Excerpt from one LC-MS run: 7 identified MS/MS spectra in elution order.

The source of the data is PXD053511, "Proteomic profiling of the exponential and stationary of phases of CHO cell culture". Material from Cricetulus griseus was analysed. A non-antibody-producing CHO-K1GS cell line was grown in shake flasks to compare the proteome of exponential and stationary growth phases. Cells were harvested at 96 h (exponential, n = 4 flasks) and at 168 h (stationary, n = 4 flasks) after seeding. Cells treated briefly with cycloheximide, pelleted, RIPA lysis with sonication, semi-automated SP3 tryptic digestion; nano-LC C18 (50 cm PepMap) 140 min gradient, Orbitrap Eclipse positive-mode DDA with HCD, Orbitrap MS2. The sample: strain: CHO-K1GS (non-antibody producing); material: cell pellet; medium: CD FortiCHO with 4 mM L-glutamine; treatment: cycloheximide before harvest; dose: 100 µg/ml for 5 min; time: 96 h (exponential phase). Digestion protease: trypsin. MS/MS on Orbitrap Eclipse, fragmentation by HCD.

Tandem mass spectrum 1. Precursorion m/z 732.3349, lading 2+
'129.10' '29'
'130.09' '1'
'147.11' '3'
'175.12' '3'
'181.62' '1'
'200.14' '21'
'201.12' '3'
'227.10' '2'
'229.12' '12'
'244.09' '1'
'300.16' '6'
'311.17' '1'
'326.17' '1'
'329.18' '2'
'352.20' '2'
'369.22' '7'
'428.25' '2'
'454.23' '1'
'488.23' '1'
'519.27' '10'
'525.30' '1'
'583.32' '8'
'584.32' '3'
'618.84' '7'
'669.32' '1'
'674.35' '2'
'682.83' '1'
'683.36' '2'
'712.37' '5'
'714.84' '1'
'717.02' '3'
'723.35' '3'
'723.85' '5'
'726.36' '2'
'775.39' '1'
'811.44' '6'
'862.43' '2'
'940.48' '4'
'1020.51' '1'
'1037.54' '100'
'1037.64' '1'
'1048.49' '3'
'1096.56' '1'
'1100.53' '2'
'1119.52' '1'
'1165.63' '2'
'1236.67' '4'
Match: AGDTAGESTGAAEGAAK (fairly high, 90%)
Peak identities:
'129.10' '29' <y1-H2O>
'130.09' '1' <y1-NH3>
'147.11' '3' <y1>
'175.12' '3' <unassigned>
'181.62' '1' <unassigned>
'200.14' '21' <y2-H2O>
'201.12' '3' <y2-NH3>
'227.10' '2' <unassigned>
'229.12' '12' <unassigned>
'244.09' '1' <b3>
'300.16' '6' <unassigned>
'311.17' '1' <unassigned>
'326.17' '1' <unassigned>
'329.18' '2' <y4-NH3>
'352.20' '2' <unassigned>
'369.22' '7' <unassigned>
'428.25' '2' <unassigned>
'454.23' '1' <unassigned>
'488.23' '1' <unassigned>
'519.27' '10' <unassigned>
'525.30' '1' <unassigned>
'583.32' '8' <unassigned>
'584.32' '3' <unassigned>
'618.84' '7' <unassigned>
'669.32' '1' <unassigned>
'674.35' '2' <y8>
'682.83' '1' <unassigned>
'683.36' '2' <unassigned>
'712.37' '5' <unassigned>
'714.84' '1' <unassigned>
'717.02' '3' <unassigned>
'723.35' '3' <unassigned>
'723.85' '5' <unassigned>
'726.36' '2' <unassigned>
'775.39' '1' <y9>
'811.44' '6' <unassigned>
'862.43' '2' <y10>
'940.48' '4' <unassigned>
'1020.51' '1' <unassigned>
'1037.54' '100' <unassigned>
'1037.64' '1' <unassigned>
'1048.49' '3' <y12>
'1096.56' '1' <unassigned>
'1100.53' '2' <unassigned>
'1119.52' '1' <y13>
'1165.63' '2' <unassigned>
'1236.67' '4' <unassigned>

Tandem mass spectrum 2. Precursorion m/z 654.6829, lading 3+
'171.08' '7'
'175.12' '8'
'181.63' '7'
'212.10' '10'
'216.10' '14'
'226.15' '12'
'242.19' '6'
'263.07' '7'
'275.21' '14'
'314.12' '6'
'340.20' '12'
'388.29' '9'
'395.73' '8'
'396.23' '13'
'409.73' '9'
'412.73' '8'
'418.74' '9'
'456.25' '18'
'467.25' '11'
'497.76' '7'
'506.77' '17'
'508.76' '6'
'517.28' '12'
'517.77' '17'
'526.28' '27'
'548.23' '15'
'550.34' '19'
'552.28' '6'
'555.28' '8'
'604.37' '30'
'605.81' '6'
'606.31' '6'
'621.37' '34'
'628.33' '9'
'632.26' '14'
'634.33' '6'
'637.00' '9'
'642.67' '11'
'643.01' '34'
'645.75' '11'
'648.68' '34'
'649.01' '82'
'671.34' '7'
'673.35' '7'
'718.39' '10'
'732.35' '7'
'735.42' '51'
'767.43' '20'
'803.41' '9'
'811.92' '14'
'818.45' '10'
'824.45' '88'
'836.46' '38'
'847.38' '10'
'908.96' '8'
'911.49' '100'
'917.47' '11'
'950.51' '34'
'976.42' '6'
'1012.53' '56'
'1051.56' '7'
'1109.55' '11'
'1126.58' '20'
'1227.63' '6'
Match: KPNPLANTNTSGYSELKK (high, 99%)
Peak identities:
'171.08' '7' <unassigned>
'175.12' '8' <unassigned>
'181.63' '7' <unassigned>
'212.10' '10' <int(PN)>
'216.10' '14' <int(NT)>
'226.15' '12' <b2>
'242.19' '6' <int(LK)>
'263.07' '7' <unassigned>
'275.21' '14' <y2>
'314.12' '6' <unassigned>
'340.20' '12' <b3>
'388.29' '9' <y3>
'395.73' '8' <unassigned>
'396.23' '13' <int(NPLA)>
'409.73' '9' <b8-H2O++>
'412.73' '8' <y7++>
'418.74' '9' <b8++>
'456.25' '18' <y8++>
'467.25' '11' <b9-NH3++>
'497.76' '7' <y9-H2O++>
'506.77' '17' <y9++>
'508.76' '6' <unassigned>
'517.28' '12' <b10-H2O++>
'517.77' '17' <b10-NH3++>
'526.28' '27' <b10++>
'548.23' '15' <unassigned>
'550.34' '19' <b5>
'552.28' '6' <unassigned>
'555.28' '8' <y10-NH3++>
'604.37' '30' <y5>
'605.81' '6' <y11-NH3++>
'606.31' '6' <y11-NH3++ 13C>
'621.37' '34' <b6>
'628.33' '9' <unassigned>
'632.26' '14' <unassigned>
'634.33' '6' <unassigned>
'637.00' '9' <unassigned>
'642.67' '11' <unassigned>
'643.01' '34' <unassigned>
'645.75' '11' <unassigned>
'648.68' '34' <precursor-H2O+++>
'649.01' '82' <precursor-NH3+++>
'671.34' '7' <y12++>
'673.35' '7' <unassigned>
'718.39' '10' <b7-NH3>
'732.35' '7' <unassigned>
'735.42' '51' <b7>
'767.43' '20' <y6>
'803.41' '9' <y15-NH3++>
'811.92' '14' <y15++>
'818.45' '10' <b8-H2O>
'824.45' '88' <y7>
'836.46' '38' <b8>
'847.38' '10' <unassigned>
'908.96' '8' <y17-NH3++>
'911.49' '100' <y8>
'917.47' '11' <y17++>
'950.51' '34' <b9>
'976.42' '6' <unassigned>
'1012.53' '56' <y9>
'1051.56' '7' <b10>
'1109.55' '11' <y10-NH3>
'1126.58' '20' <y10>
'1227.63' '6' <y11>

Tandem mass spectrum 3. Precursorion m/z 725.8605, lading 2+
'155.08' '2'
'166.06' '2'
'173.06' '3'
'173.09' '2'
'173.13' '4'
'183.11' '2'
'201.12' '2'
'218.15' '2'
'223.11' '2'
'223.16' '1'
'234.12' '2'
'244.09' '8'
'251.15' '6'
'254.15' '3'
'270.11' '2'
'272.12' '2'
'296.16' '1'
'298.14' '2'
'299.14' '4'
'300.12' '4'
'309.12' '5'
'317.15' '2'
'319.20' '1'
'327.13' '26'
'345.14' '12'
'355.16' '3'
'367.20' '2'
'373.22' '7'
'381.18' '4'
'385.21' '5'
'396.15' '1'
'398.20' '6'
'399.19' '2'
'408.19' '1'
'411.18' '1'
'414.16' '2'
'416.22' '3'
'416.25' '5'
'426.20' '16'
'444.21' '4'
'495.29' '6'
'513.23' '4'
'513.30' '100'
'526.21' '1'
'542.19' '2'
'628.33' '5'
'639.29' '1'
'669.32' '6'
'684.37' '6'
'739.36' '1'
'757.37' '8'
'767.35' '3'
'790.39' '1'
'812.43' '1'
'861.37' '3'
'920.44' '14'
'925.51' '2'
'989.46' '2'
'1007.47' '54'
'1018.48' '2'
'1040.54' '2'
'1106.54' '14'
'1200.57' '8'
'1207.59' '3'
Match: IHC[Carbamidomethyl]DLQPVDPTR (fairly high, 90%)
Peak identities:
'155.08' '2' <unassigned>
'166.06' '2' <unassigned>
'173.06' '3' <unassigned>
'173.09' '2' <unassigned>
'173.13' '4' <unassigned>
'183.11' '2' <unassigned>
'201.12' '2' <unassigned>
'218.15' '2' <unassigned>
'223.11' '2' <unassigned>
'223.16' '1' <a2>
'234.12' '2' <unassigned>
'244.09' '8' <unassigned>
'251.15' '6' <b2>
'254.15' '3' <unassigned>
'270.11' '2' <unassigned>
'272.12' '2' <unassigned>
'296.16' '1' <unassigned>
'298.14' '2' <unassigned>
'299.14' '4' <unassigned>
'300.12' '4' <unassigned>
'309.12' '5' <unassigned>
'317.15' '2' <unassigned>
'319.20' '1' <unassigned>
'327.13' '26' <unassigned>
'345.14' '12' <unassigned>
'355.16' '3' <unassigned>
'367.20' '2' <unassigned>
'373.22' '7' <y3>
'381.18' '4' <unassigned>
'385.21' '5' <unassigned>
'396.15' '1' <unassigned>
'398.20' '6' <y7-NH3++>
'399.19' '2' <unassigned>
'408.19' '1' <unassigned>
'411.18' '1' <b3>
'414.16' '2' <unassigned>
'416.22' '3' <unassigned>
'416.25' '5' <unassigned>
'426.20' '16' <unassigned>
'444.21' '4' <unassigned>
'495.29' '6' <unassigned>
'513.23' '4' <unassigned>
'513.30' '100' <unassigned>
'526.21' '1' <b4>
'542.19' '2' <unassigned>
'628.33' '5' <unassigned>
'639.29' '1' <b5>
'669.32' '6' <y11++>
'684.37' '6' <y6>
'739.36' '1' <unassigned>
'757.37' '8' <unassigned>
'767.35' '3' <b6>
'790.39' '1' <unassigned>
'812.43' '1' <y7>
'861.37' '3' <unassigned>
'920.44' '14' <unassigned>
'925.51' '2' <y8>
'989.46' '2' <unassigned>
'1007.47' '54' <unassigned>
'1018.48' '2' <unassigned>
'1040.54' '2' <y9>
'1106.54' '14' <unassigned>
'1200.57' '8' <y10>
'1207.59' '3' <unassigned>
Looks chimeric with: GDATVSYEDPPTAK, charge 2, m/z 725.84; its peaks: 173.06 [b2]; 218.15 [y2]; 244.09 [b3]; 319.20 [y3]; 345.14 [b4]; 416.25 [y4]; 444.21 [b5]; 513.30 [y5]; 628.33 [y6]; 757.37 [y7]; 920.44 [y8]; 1007.47 [y9]; 1106.54 [y10]; 1207.59 [y11]

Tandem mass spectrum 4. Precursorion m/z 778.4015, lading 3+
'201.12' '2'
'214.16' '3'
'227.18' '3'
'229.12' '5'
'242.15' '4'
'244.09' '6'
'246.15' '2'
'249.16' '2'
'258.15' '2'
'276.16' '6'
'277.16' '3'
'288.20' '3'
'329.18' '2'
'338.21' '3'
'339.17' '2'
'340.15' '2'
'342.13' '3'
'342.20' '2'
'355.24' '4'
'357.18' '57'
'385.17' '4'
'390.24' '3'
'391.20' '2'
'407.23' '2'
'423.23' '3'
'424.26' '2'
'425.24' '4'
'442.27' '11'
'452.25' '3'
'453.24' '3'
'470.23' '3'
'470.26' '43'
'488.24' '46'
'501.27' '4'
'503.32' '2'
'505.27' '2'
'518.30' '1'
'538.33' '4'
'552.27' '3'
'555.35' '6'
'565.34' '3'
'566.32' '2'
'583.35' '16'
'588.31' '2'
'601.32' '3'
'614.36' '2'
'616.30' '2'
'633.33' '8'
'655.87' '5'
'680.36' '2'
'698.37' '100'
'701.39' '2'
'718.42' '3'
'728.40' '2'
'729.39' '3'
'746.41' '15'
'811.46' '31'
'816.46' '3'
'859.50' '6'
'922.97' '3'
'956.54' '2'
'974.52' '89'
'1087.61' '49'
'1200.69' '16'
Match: LYNVPGIEGQSMEVSNIVDIR (fairly high, 90%)
Peak identities:
'201.12' '2' <unassigned>
'214.16' '3' <unassigned>
'227.18' '3' <unassigned>
'229.12' '5' <unassigned>
'242.15' '4' <unassigned>
'244.09' '6' <unassigned>
'246.15' '2' <unassigned>
'249.16' '2' <a2>
'258.15' '2' <unassigned>
'276.16' '6' <unassigned>
'277.16' '3' <b2>
'288.20' '3' <y2>
'329.18' '2' <unassigned>
'338.21' '3' <unassigned>
'339.17' '2' <unassigned>
'340.15' '2' <unassigned>
'342.13' '3' <unassigned>
'342.20' '2' <unassigned>
'355.24' '4' <unassigned>
'357.18' '57' <unassigned>
'385.17' '4' <unassigned>
'390.24' '3' <unassigned>
'391.20' '2' <b3>
'407.23' '2' <unassigned>
'423.23' '3' <unassigned>
'424.26' '2' <unassigned>
'425.24' '4' <unassigned>
'442.27' '11' <unassigned>
'452.25' '3' <unassigned>
'453.24' '3' <unassigned>
'470.23' '3' <unassigned>
'470.26' '43' <unassigned>
'488.24' '46' <unassigned>
'501.27' '4' <unassigned>
'503.32' '2' <unassigned>
'505.27' '2' <unassigned>
'518.30' '1' <unassigned>
'538.33' '4' <unassigned>
'552.27' '3' <unassigned>
'555.35' '6' <unassigned>
'565.34' '3' <unassigned>
'566.32' '2' <unassigned>
'583.35' '16' <unassigned>
'588.31' '2' <y10++>
'601.32' '3' <unassigned>
'614.36' '2' <unassigned>
'616.30' '2' <unassigned>
'633.33' '8' <unassigned>
'655.87' '5' <unassigned>
'680.36' '2' <unassigned>
'698.37' '100' <unassigned>
'701.39' '2' <unassigned>
'718.42' '3' <unassigned>
'728.40' '2' <unassigned>
'729.39' '3' <unassigned>
'746.41' '15' <unassigned>
'811.46' '31' <unassigned>
'816.46' '3' <y7>
'859.50' '6' <unassigned>
'922.97' '3' <unassigned>
'956.54' '2' <unassigned>
'974.52' '89' <unassigned>
'1087.61' '49' <unassigned>
'1200.69' '16' <unassigned>
Looks chimeric with: LDQLIYIPLPDEK, charge 2, m/z 778.93; its peaks: 229.12 [b2]; 276.16 [y2]; 357.18 [b3]; 470.26 [b4]; 488.24 [y4]; 583.35 [b5]; 601.32 [y5]; 698.37 [y6]; 746.41 [b6]; 811.46 [y7]; 859.50 [b7]; 956.54 [b8]; 974.52 [y8]; 1087.61 [y9]; 1200.69 [y10]

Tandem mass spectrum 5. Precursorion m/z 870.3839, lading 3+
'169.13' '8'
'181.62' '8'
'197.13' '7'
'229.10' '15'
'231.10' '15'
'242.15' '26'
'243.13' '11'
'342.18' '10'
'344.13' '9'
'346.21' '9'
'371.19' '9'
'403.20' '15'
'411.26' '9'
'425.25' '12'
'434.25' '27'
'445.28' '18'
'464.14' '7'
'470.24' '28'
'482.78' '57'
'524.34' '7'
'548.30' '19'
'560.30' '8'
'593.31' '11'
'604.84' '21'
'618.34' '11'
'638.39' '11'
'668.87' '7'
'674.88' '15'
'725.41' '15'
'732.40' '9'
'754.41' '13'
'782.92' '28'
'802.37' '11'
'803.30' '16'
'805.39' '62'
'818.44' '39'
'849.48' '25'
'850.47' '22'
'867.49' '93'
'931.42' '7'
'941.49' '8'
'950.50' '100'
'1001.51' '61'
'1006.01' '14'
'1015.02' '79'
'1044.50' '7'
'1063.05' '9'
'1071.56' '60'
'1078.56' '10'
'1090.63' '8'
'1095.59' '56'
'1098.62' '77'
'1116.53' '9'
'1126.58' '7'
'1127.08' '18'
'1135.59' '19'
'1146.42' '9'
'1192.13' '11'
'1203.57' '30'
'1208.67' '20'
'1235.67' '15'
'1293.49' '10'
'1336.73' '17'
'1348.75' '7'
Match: TC[Carbamidomethyl]DSPQNPMDFISDPVPDSSFPR (fairly high, 90%)
Peak identities:
'169.13' '8' <unassigned>
'181.62' '8' <unassigned>
'197.13' '7' <unassigned>
'229.10' '15' <unassigned>
'231.10' '15' <unassigned>
'242.15' '26' <unassigned>
'243.13' '11' <unassigned>
'342.18' '10' <unassigned>
'344.13' '9' <unassigned>
'346.21' '9' <unassigned>
'371.19' '9' <unassigned>
'403.20' '15' <y7++>
'411.26' '9' <unassigned>
'425.25' '12' <unassigned>
'434.25' '27' <unassigned>
'445.28' '18' <unassigned>
'464.14' '7' <b4>
'470.24' '28' <unassigned>
'482.78' '57' <unassigned>
'524.34' '7' <unassigned>
'548.30' '19' <unassigned>
'560.30' '8' <unassigned>
'593.31' '11' <y5>
'604.84' '21' <unassigned>
'618.34' '11' <unassigned>
'638.39' '11' <unassigned>
'668.87' '7' <unassigned>
'674.88' '15' <unassigned>
'725.41' '15' <unassigned>
'732.40' '9' <unassigned>
'754.41' '13' <unassigned>
'782.92' '28' <unassigned>
'802.37' '11' <unassigned>
'803.30' '16' <b7>
'805.39' '62' <y7>
'818.44' '39' <unassigned>
'849.48' '25' <unassigned>
'850.47' '22' <unassigned>
'867.49' '93' <unassigned>
'931.42' '7' <unassigned>
'941.49' '8' <unassigned>
'950.50' '100' <unassigned>
'1001.51' '61' <y9>
'1006.01' '14' <unassigned>
'1015.02' '79' <unassigned>
'1044.50' '7' <unassigned>
'1063.05' '9' <unassigned>
'1071.56' '60' <unassigned>
'1078.56' '10' <unassigned>
'1090.63' '8' <unassigned>
'1095.59' '56' <unassigned>
'1098.62' '77' <unassigned>
'1116.53' '9' <y10>
'1126.58' '7' <unassigned>
'1127.08' '18' <unassigned>
'1135.59' '19' <unassigned>
'1146.42' '9' <b10>
'1192.13' '11' <unassigned>
'1203.57' '30' <y11>
'1208.67' '20' <unassigned>
'1235.67' '15' <unassigned>
'1293.49' '10' <b11>
'1336.73' '17' <unassigned>
'1348.75' '7' <unassigned>
Looks chimeric with: IPSLLNTQPMLQLEYTATDLHPEALKDVQAK, charge 4, m/z 870.22; its peaks: 346.21 [y3]; 411.26 [b4]; 445.28 [y4]; 524.34 [b5]; 560.30 [y5]; 638.39 [b6]; 867.49 [b8]; 1095.59 [b10]; 1098.62 [y10]; 1208.67 [b11]; 1235.67 [y11]; 1336.73 [b12]

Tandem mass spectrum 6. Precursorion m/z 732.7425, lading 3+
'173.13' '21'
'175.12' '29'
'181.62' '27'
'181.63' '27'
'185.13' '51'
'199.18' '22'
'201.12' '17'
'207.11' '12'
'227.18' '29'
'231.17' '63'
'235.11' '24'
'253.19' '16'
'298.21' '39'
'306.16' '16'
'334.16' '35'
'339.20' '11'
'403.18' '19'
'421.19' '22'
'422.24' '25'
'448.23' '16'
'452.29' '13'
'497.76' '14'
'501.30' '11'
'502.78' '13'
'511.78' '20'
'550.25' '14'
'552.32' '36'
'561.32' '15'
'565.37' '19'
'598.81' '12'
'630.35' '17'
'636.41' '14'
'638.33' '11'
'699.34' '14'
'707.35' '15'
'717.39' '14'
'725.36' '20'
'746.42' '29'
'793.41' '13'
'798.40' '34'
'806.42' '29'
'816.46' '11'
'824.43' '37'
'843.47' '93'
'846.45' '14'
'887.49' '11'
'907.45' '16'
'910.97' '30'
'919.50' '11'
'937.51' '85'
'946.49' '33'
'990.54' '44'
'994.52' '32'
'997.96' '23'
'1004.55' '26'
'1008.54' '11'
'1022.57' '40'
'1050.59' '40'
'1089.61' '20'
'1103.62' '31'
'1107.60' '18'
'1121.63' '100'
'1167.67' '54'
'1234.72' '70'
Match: SPSSSGPVVPVLVFPPDLVFR (fairly high, 90%)
Peak identities:
'173.13' '21' <unassigned>
'175.12' '29' <y1>
'181.62' '27' <unassigned>
'181.63' '27' <unassigned>
'185.13' '51' <unassigned>
'199.18' '22' <unassigned>
'201.12' '17' <unassigned>
'207.11' '12' <unassigned>
'227.18' '29' <unassigned>
'231.17' '63' <unassigned>
'235.11' '24' <unassigned>
'253.19' '16' <unassigned>
'298.21' '39' <unassigned>
'306.16' '16' <unassigned>
'334.16' '35' <unassigned>
'339.20' '11' <unassigned>
'403.18' '19' <unassigned>
'421.19' '22' <unassigned>
'422.24' '25' <y7++>
'448.23' '16' <unassigned>
'452.29' '13' <unassigned>
'497.76' '14' <unassigned>
'501.30' '11' <unassigned>
'502.78' '13' <unassigned>
'511.78' '20' <unassigned>
'550.25' '14' <unassigned>
'552.32' '36' <unassigned>
'561.32' '15' <unassigned>
'565.37' '19' <unassigned>
'598.81' '12' <unassigned>
'630.35' '17' <unassigned>
'636.41' '14' <unassigned>
'638.33' '11' <unassigned>
'699.34' '14' <b8>
'707.35' '15' <unassigned>
'717.39' '14' <unassigned>
'725.36' '20' <unassigned>
'746.42' '29' <y6>
'793.41' '13' <unassigned>
'798.40' '34' <b9>
'806.42' '29' <unassigned>
'816.46' '11' <unassigned>
'824.43' '37' <unassigned>
'843.47' '93' <y7>
'846.45' '14' <unassigned>
'887.49' '11' <unassigned>
'907.45' '16' <unassigned>
'910.97' '30' <unassigned>
'919.50' '11' <unassigned>
'937.51' '85' <unassigned>
'946.49' '33' <unassigned>
'990.54' '44' <y8>
'994.52' '32' <b11>
'997.96' '23' <unassigned>
'1004.55' '26' <unassigned>
'1008.54' '11' <unassigned>
'1022.57' '40' <unassigned>
'1050.59' '40' <unassigned>
'1089.61' '20' <y9>
'1103.62' '31' <unassigned>
'1107.60' '18' <b12>
'1121.63' '100' <unassigned>
'1167.67' '54' <unassigned>
'1234.72' '70' <unassigned>

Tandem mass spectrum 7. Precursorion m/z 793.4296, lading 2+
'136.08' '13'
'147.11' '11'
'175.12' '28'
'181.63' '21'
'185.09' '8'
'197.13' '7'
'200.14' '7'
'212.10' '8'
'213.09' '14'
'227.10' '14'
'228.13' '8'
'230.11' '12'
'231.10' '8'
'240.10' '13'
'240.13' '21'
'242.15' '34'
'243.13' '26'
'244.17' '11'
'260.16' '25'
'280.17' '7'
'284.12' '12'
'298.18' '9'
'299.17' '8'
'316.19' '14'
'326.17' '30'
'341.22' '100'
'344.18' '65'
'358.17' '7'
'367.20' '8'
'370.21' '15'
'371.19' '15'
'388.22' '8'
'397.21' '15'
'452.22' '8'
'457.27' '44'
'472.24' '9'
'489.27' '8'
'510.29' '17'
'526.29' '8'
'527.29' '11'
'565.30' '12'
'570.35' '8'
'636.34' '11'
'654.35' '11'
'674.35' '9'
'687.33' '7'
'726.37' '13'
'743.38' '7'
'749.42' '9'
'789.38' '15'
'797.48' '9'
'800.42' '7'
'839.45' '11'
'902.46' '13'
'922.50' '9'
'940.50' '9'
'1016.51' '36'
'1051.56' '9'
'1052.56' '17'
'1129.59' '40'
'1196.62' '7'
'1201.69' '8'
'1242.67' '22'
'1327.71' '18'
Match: [Acetyl]-STILLNLDFGEPPK (high, 99%)
Peak identities:
'136.08' '13' <unassigned>
'147.11' '11' <y1>
'175.12' '28' <unassigned>
'181.63' '21' <unassigned>
'185.09' '8' <unassigned>
'197.13' '7' <unassigned>
'200.14' '7' <int(LN-CO)>
'212.10' '8' <unassigned>
'213.09' '14' <b2-H2O>
'227.10' '14' <int(EP)>
'228.13' '8' <int(LN)>
'230.11' '12' <unassigned>
'231.10' '8' <b2>
'240.10' '13' <unassigned>
'240.13' '21' <unassigned>
'242.15' '34' <unassigned>
'243.13' '26' <unassigned>
'244.17' '11' <y2>
'260.16' '25' <unassigned>
'280.17' '7' <unassigned>
'284.12' '12' <int(GEP)>
'298.18' '9' <unassigned>
'299.17' '8' <unassigned>
'316.19' '14' <a3>
'326.17' '30' <b3-H2O>
'341.22' '100' <y3>
'344.18' '65' <b3>
'358.17' '7' <unassigned>
'367.20' '8' <unassigned>
'370.21' '15' <unassigned>
'371.19' '15' <unassigned>
'388.22' '8' <unassigned>
'397.21' '15' <unassigned>
'452.22' '8' <unassigned>
'457.27' '44' <b4>
'472.24' '9' <unassigned>
'489.27' '8' <unassigned>
'510.29' '17' <unassigned>
'526.29' '8' <unassigned>
'527.29' '11' <y5>
'565.30' '12' <y10++>
'570.35' '8' <b5>
'636.34' '11' <unassigned>
'654.35' '11' <unassigned>
'674.35' '9' <y6>
'687.33' '7' <unassigned>
'726.37' '13' <unassigned>
'743.38' '7' <unassigned>
'749.42' '9' <unassigned>
'789.38' '15' <y7>
'797.48' '9' <b7>
'800.42' '7' <unassigned>
'839.45' '11' <unassigned>
'902.46' '13' <y8>
'922.50' '9' <unassigned>
'940.50' '9' <unassigned>
'1016.51' '36' <y9>
'1051.56' '9' <unassigned>
'1052.56' '17' <unassigned>
'1129.59' '40' <y10>
'1196.62' '7' <unassigned>
'1201.69' '8' <unassigned>
'1242.67' '22' <y11>
'1327.71' '18' <unassigned>